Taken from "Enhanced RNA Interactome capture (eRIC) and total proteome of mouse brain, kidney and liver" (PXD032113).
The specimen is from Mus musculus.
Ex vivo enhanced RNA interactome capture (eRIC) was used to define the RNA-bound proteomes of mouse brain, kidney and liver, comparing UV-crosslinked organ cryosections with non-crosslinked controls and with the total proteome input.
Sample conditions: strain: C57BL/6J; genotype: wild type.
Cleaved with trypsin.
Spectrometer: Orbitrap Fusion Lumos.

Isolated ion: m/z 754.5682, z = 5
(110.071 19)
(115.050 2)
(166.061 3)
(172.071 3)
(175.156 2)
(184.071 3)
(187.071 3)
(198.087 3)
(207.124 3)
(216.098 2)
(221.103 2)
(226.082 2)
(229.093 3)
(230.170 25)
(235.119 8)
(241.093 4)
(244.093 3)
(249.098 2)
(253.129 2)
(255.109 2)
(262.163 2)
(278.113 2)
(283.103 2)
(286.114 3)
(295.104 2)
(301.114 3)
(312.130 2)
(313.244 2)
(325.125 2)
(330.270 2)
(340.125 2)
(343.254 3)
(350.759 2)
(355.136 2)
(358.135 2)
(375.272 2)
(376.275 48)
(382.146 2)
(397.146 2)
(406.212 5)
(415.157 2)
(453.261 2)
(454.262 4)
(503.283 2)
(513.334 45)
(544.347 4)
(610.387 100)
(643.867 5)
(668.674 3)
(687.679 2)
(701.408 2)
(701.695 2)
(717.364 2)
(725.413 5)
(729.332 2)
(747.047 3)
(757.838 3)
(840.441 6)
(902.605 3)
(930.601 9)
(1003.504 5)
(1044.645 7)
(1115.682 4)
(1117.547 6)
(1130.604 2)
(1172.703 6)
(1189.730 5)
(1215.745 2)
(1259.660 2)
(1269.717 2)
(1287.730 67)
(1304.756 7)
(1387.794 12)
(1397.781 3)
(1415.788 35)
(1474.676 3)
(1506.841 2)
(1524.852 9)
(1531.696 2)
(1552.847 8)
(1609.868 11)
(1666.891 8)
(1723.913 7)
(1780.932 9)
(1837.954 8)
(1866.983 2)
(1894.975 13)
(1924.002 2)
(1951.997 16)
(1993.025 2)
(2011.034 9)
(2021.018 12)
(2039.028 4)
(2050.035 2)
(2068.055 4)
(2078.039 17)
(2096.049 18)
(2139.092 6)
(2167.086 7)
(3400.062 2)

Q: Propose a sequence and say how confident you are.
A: (+229.16)-LK(+229.16)TENAGDQHGGGGGGGSGAAGGGGGENYDDPHK(+229.16)
Certainty: very strong, 99%

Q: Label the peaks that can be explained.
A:
- 110.071: imm. H
- 115.050: internal GG
- 172.071: internal GGG
- 187.071: internal GE
- 198.087: internal SGA-H2O
- 207.124: internal PH-CO
- 216.098: internal SGA
- 226.082: internal EN-H2O
- 229.093: internal GGGG
- 230.170: tag ion
- 235.119: internal PH
- 244.093: internal EN
- 278.113: internal NY
- 301.114: internal GDQ
- 343.254: b1
- 350.759: b2++
- 358.135: internal NAGD
- 376.275: y1
- 513.334: y2
- 610.387: y3
- 725.413: y4
- 729.332: y12-NH3++
- 757.838: y13-NH3++
- 840.441: y5
- 902.605: a4
- 930.601: b4
- 1003.504: y6
- 1044.645: b5
- 1115.682: b6
- 1117.547: y7
- 1172.703: b7
- 1269.717: b8-H2O
- 1287.730: b8
- 1387.794: a9
- 1397.781: b9-H2O
- 1415.788: b9
- 1474.676: y12
- 1524.852: a10
- 1531.696: y13
- 1552.847: b10
- 1609.868: b11
- 1666.891: b12
- 1723.913: b13
- 1780.932: b14
- 1837.954: b15
- 1866.983: a16
- 1894.975: b16
- 1924.002: a17
- 1951.997: b17
- 2011.034: a18
- 2021.018: b18-H2O
- 2039.028: b18
- 2068.055: a19
- 2078.039: b19-H2O
- 2096.049: b19
- 2139.092: a20
- 2167.086: b20